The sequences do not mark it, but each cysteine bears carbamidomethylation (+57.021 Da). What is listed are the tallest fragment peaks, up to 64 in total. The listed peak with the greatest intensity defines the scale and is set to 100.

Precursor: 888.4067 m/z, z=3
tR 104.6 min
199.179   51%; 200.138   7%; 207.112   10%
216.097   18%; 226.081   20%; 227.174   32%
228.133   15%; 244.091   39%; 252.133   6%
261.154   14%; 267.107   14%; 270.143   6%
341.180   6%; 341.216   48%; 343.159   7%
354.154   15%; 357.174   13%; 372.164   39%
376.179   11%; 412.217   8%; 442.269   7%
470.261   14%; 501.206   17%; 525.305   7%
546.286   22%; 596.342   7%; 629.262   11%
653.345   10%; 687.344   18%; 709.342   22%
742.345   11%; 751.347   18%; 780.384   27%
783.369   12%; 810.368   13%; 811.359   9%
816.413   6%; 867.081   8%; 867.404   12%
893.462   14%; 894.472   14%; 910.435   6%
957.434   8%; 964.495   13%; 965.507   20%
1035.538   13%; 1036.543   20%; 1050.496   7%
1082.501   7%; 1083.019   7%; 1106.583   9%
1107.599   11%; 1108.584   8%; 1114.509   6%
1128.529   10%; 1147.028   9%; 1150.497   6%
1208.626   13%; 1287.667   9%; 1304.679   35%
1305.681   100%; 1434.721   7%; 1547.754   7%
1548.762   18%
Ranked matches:
* AYHEQLSVAEITNSAFEPSSMMAK with a sodium ion in place of a proton (+21.982 Da) (unlocalised) (confidence 0.40)
Precursor neutral mass: 2662.198 Da
Peak annotations: 751.347 is y7 | 376.179 is y7^2 | 372.164 is b3 | 501.206 is b4 | 629.262 is b5 | 742.345 is b6 | 1150.497 is b10 | 783.369 is b14^2 | 200.138 is y2-H2O | 354.154 is b3-H2O | 811.359 is b7-H2O | 910.435 is b8-H2O | 810.368 is b15-NH3^2 | 207.112 is a2

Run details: Protein cleavage by trypsin. The data come from Q Exactive.